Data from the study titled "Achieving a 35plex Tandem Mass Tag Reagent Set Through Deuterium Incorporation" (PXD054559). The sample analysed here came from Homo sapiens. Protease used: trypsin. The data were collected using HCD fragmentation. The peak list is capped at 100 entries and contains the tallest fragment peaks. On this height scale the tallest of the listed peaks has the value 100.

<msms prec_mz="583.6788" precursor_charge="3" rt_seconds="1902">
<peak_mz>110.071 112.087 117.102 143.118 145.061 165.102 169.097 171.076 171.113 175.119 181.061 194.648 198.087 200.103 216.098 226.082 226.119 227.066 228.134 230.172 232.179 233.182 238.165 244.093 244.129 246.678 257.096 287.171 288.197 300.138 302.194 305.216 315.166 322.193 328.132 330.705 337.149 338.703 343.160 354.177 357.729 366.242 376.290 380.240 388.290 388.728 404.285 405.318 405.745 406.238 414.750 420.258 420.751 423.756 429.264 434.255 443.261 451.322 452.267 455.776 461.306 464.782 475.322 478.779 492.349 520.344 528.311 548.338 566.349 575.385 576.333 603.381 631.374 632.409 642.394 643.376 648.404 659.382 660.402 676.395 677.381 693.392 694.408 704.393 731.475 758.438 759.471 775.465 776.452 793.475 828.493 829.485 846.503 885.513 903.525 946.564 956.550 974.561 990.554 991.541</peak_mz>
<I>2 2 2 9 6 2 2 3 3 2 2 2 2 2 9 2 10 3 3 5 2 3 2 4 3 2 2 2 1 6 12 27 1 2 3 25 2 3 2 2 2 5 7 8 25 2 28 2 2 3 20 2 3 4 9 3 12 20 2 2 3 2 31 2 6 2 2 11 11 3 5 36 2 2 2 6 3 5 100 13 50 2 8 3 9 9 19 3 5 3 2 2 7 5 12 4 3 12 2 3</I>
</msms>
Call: no peptide assigned